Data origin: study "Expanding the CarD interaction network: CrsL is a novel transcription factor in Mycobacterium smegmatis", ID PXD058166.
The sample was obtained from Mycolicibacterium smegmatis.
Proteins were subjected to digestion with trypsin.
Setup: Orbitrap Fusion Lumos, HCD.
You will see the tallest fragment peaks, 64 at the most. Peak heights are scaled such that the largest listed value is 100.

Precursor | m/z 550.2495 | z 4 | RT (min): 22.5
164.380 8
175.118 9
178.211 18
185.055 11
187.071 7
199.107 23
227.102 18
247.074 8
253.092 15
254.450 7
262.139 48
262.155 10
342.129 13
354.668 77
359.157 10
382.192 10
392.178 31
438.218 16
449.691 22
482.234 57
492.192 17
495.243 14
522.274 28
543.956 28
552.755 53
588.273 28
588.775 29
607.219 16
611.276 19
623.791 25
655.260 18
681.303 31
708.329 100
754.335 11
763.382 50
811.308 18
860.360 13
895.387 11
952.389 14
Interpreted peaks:
708.329: y6
354.668: y6^2
482.234: y4
552.755: b10^2
763.382: b7
681.303: b13^2
588.775: b11^2 iso1
588.273: b11^2
623.791: b12^2
199.107: internal-PE-CO
611.276: y5
227.102: internal-PE
438.218: b4
495.243: b9^2
952.389: y8
342.129: internal-DPE
382.192: b7^2
175.118: y1
187.071: internal-DA
Candidate: GRHSIPDPEDAADEPESGYR
P(correct): 99%
Close rivals: n/a
Chemical formula: C91H136N28O36
Calculated monoisotopic mass: 2196.9672 Da
Explained intensity: 63%
From protein: von Willebrand factor, type A (MSMEI_3556, I7GBT4)
Position in protein: 2-21
Neutral mass: 2196.969 Da
Stretches of unproven order: G1-S4, I5-D7, P8-E9, S17-Y19